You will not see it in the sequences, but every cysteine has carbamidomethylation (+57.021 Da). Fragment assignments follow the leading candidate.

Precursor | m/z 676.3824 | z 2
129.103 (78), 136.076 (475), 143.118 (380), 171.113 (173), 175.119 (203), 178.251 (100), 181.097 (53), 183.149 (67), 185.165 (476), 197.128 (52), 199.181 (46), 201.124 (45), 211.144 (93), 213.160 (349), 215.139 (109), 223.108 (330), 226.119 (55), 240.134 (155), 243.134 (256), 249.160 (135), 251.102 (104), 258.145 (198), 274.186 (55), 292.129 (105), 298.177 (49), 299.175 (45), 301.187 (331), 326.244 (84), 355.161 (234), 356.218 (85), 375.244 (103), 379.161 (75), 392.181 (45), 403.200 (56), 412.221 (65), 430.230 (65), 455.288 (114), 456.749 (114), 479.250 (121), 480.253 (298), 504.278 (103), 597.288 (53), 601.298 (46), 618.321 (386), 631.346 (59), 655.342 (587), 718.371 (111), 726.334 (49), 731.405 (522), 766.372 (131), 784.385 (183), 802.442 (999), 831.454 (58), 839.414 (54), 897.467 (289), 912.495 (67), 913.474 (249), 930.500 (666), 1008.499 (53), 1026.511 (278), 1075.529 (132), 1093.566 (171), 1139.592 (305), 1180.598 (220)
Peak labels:
| m/z | ion |
|---|---|
| 655.342 | y6 |
| 185.165 | a2 |
| 213.160 | b2 |
| 301.187 | y3 |
| 1139.592 | y10 |
| 897.467 | y8 |
| 1026.511 | y9 |
| 355.161 | internal-EPQ |
| 784.385 | y7 |
| 766.372 | y7-H2O |
| 455.288 | b4 |
| 356.218 | internal-IIE |
| 326.244 | b3 |
| 129.103 | y1-H2O |
| 412.221 | y4-H2O |
| 430.230 | y4 |
| 1008.499 | y9-H2O |
Sequence: VIIEIEPQEPGK (confidence 90%)
Mods: none; Formula: C61H102N14O20; Precursor mass error: +8.0 ppm; Cleavages seen: 7 of 11; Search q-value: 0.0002; Measured neutral mass: 1350.750 Da; Stretches of unproven order: V1-I2, P7-Q8, P10-K12

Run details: The sample was taken from Moorella thermoacetica ATCC 39073. Cleavage enzyme: trypsin. Mass spectrometer Orbitrap Fusion Lumos, fragmentation HCD.